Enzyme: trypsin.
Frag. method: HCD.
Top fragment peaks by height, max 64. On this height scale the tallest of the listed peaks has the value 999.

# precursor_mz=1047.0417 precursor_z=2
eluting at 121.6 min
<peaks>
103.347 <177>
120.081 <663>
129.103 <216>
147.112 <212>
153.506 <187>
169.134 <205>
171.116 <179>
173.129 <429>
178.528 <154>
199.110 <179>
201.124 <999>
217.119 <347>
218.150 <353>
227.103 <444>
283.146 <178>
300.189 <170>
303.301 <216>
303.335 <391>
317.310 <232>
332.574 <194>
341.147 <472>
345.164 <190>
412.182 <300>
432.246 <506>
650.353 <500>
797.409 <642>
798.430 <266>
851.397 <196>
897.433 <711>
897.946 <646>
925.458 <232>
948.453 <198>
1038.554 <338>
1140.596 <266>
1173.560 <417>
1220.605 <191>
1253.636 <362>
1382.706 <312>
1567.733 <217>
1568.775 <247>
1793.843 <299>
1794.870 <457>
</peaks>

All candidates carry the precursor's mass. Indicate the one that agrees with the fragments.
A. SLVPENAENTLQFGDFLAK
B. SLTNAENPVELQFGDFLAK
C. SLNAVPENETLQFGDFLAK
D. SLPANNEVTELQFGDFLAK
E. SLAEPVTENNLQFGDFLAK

(A)
The matched b and y ions number 11 for A, 6 for B, 7 for C, 6 for D and 6 for E.

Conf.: very likely, 90%
Fragment ions:
y1 147.11
y2 218.15
y6 650.35
y7 797.41
y8 925.46
y9 1038.55
y11 1253.64
y12 1382.71
y16 1793.84
y16++ 897.43
b2 201.12
b3 300.19
y1-H2O 129.10
a2 173.13
internal-PE 227.10
internal-PENA 412.18
immonium F 120.08